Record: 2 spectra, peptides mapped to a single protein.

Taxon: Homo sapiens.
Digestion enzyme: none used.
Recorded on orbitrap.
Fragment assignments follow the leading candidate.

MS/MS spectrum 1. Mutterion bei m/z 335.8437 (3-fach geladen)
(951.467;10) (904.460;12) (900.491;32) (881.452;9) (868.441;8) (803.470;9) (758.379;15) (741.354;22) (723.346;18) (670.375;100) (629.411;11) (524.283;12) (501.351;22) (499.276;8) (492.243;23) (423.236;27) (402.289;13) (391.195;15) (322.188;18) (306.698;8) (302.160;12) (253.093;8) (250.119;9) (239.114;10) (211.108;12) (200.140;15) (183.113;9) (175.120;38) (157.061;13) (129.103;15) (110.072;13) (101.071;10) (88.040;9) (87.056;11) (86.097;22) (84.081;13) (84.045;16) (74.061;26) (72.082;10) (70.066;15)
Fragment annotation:
y1 +R	175.120
y2 +F	322.188
y3 +T	423.236
y4 +T	524.283
y7 +HDK	904.460
y7^3+	302.160
b2 +TH	239.114
a1	74.061
imm(K-NH3)	84.081
imm(D)	88.040
imm(H)	110.072
Hits:
* THDKTTFR 0.99

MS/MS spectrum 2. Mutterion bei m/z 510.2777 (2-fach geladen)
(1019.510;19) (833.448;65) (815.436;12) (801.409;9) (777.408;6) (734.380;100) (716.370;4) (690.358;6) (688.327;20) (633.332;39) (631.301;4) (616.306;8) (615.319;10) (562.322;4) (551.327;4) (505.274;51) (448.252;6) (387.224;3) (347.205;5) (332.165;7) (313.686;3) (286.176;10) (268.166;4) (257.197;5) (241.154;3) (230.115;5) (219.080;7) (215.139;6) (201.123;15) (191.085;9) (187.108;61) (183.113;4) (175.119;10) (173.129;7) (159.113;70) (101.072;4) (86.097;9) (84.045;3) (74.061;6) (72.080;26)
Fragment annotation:
y1 +R	175.119
y3 +AT	347.205
y4 +T	448.252
y5 +G	505.274
y6 +Q	633.332
y7 +T	734.380
y8 +V	833.448
b2 +SV	187.108
b3 +V	286.176
b4 +T	387.224
y6-H2O	615.319
y6-NH3	616.306
y7-H2O	716.370
y8-H2O	815.436
b3-H2O	268.166
a2	159.113
VT-CO internal	173.129
VT-H2O internal	183.113
VT internal	201.123
TQ internal	230.115
imm(V)	72.080
imm(T)	74.061
imm(Q-NH3)	84.045
imm(Q)	101.072
Hits:
* SVVTQGTATR 0.99

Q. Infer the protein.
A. Protein DOP1A (DOP1A, Q5JWR5).